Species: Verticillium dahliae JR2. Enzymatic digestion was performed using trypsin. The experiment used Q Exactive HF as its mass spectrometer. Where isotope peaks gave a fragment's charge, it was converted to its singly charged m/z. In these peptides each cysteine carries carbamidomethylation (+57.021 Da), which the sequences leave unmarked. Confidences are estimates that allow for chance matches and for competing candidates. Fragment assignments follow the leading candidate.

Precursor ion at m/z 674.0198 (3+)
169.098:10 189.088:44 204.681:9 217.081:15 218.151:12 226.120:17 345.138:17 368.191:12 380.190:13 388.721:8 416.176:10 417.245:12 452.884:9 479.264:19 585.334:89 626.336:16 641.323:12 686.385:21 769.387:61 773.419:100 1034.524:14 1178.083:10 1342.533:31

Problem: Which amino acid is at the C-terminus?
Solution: Lysine [K].

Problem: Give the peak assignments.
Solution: 169.098 PA internal | 189.088 a2 | 217.081 b2 | 218.151 y2 | 226.120 PQ internal | 345.138 b3 | 368.191 PAAQ internal | 380.190 PPAN internal | 416.176 b4 | 417.245 y4 | 585.334 y6 | 626.336 y13++ | 641.323 b6 | 686.385 y7 | 769.387 b7 | 773.419 y8 | 1034.524 b10

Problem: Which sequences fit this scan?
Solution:
- SEQAKPQPPANVSTPAAQAK [very strong, 99%]